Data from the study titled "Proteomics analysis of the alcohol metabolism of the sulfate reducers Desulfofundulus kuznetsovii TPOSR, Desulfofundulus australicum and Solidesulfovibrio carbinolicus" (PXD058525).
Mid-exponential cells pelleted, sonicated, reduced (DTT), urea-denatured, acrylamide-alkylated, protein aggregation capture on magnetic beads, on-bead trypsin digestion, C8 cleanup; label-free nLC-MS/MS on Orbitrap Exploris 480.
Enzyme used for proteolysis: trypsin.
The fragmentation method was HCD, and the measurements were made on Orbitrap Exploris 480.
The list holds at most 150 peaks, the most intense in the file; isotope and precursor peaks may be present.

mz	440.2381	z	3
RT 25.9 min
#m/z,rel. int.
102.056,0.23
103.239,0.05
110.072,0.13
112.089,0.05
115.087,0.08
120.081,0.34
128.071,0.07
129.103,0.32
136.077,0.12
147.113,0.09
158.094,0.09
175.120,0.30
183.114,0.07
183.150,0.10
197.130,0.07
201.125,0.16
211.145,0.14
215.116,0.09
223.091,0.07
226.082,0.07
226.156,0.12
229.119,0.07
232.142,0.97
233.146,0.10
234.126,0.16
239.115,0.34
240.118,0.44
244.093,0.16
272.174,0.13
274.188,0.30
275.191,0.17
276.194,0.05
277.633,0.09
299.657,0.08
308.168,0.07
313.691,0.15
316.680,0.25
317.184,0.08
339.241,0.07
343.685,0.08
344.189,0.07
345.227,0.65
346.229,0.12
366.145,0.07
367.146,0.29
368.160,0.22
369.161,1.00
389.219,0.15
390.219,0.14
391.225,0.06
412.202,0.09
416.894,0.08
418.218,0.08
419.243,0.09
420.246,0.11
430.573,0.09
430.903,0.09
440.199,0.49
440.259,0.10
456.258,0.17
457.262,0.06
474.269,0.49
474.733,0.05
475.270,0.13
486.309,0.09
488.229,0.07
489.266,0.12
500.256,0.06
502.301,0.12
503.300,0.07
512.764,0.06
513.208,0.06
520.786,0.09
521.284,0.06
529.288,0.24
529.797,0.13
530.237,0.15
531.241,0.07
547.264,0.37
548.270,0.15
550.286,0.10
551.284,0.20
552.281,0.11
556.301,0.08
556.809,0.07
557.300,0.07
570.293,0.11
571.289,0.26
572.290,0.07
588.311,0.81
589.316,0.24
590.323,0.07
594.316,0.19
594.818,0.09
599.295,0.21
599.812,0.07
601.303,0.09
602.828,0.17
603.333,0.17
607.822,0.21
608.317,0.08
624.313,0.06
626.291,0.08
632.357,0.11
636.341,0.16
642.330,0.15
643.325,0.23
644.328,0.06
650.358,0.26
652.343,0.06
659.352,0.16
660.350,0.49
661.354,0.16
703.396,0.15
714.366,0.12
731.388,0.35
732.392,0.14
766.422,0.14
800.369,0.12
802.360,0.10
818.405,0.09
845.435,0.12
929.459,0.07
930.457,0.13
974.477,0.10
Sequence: NFRELANEIGR (99%)
Modifications: none
Molecular formula: C56H91N19O18
Calculated mass: 1317.6789 Da
Precursor error: +10.2 ppm
Protein: Uracil phosphoribosyltransferase (upp, A0A4P6HPT2)
Precursor neutral mass: 1317.692 Da
Annotated peaks:
ion	m/z
y2	232.142
y5	588.311
y3	345.227
b5	660.350
y4	474.269
b4	547.264
b6	731.388
F immonium	120.081
y1	175.120
y5-NH3	571.289
y5 isotope	589.316
y9++	529.288
E immonium	102.056
b5-NH3	643.325
y10-NH3++	594.316
y10++	602.828
y10++ isotope	603.333
y4-H2O	456.258
int NE	244.093
b5 isotope	661.354
y6	659.352
a2	234.126
a6	703.396
b5-H2O	642.330
b4-NH3	530.237
b4 isotope	548.270
b6 isotope	732.392
y4 isotope	475.270
b7	845.435
b6-NH3	714.366
y3 isotope	346.229
a5	632.357
b8	974.477
y2 isotope	233.146
y2-NH3	215.116
y1-NH3	158.094
y10-NH3++ isotope	594.818
y9-NH3++	520.786
b3	418.218
y5 2nd isotope	590.323
y5-NH3 isotope	572.290
b4-NH3 isotope	531.241
int NE-H2O	226.082
y4-H2O isotope	457.262
y9-NH3++ isotope	521.284
b5-NH3 isotope	644.328
R-NH3 immonium	112.089